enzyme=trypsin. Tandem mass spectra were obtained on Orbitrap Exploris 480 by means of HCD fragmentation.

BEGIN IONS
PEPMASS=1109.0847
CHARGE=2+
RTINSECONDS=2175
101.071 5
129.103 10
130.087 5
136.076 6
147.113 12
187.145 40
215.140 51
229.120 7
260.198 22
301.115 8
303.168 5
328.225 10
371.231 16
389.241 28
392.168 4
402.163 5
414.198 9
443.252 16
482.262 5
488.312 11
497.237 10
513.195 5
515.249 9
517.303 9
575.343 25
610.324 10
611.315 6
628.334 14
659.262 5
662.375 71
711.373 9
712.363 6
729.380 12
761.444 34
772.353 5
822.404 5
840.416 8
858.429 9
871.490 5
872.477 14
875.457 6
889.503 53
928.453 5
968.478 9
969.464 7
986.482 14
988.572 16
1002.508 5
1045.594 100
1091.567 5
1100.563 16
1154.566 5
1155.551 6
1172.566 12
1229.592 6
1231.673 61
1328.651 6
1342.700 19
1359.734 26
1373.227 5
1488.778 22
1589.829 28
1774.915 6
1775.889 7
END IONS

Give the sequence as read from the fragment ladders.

The uncharged mass of the precursor at m/z 1109.0847 (2+) is 2216.155 Da.

y series | from C-terminus | start H2O + H+ (19.018):
y1 147.113: +128.095 = K
y2 260.198: +113.085 = L/I
y3 389.241: +129.043 = E
y4 488.312: +99.071 = V
y5 575.343: +87.031 = S
y6 662.375: +87.032 = S
y7 761.444: +99.069 = V
y8 889.503: +128.059 = Q
y9 988.572: +99.069 = V
y10 1045.594: +57.022 = G
y11 1231.673: +186.079 = W
y12 1359.734: +128.061 = Q
y13 1488.778: +129.044 = E
y14 1589.829: +101.051 = T
y16 1774.915: +185.086 = possibly A + N, or G + Q
End of the y ladder to MH+: 442.25 = a gap (residues unknown)

b ladder (N-terminus first), start = proton (1.007):
b2 215.140: +214.133 = possibly L/I + T
b3 328.225: +113.085 = L/I
b4 443.252: +115.027 = D
b6 628.334: +185.082 = possibly A + N, or G + Q
b7 729.380: +101.046 = T
b8 858.429: +129.049 = E
b9 986.482: +128.053 = Q
b10 1172.566: +186.084 = W
b11 1229.592: +57.026 = G
b12 1328.651: +99.059 = V

Result: [214.133]LD[185.082]TEQWGVQVSSVELK, incomplete where a mass is shown. L is written for L/I.

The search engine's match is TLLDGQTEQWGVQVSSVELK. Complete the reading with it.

- TL: calculated 214.132, observed 214.133
- GQ: calculated 185.080, observed 185.082
Its calculated mass is 2216.132 Da, and the precursor gives 2216.155.

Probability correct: 99%
Peak identities: {"101.071": "Q immonium", "129.103": "y1-H2O", "130.087": "y1-NH3", "147.113": "y1", "187.145": "a2", "215.140": "b2", "229.120": "int(LD)", "260.198": "y2", "301.115": "int(DGQ)", "328.225": "b3", "371.231": "y3-H2O", "389.241": "y3", "402.163": "int(DGQT)", "414.198": "int(LDGQ)", "443.252": "b4", "482.262": "b5-H2O", "488.312": "y4", "575.343": "y5", "610.324": "b6-H2O", "628.334": "b6", "662.375": "y6", "711.373": "b7-H2O", "729.380": "b7", "761.444": "y7", "840.416": "b8-H2O", "858.429": "b8", "871.490": "y8-H2O", "872.477": "y8-NH3", "889.503": "y8", "968.478": "b9-H2O", "969.464": "b9-NH3", "986.482": "b9", "988.572": "y9", "1045.594": "y10", "1100.563": "precursor-NH3++", "1172.566": "b10", "1229.592": "b11", "1231.673": "y11", "1328.651": "b12", "1342.700": "y12-NH3", "1359.734": "y12", "1488.778": "y13", "1589.829": "y14", "1774.915": "y16"}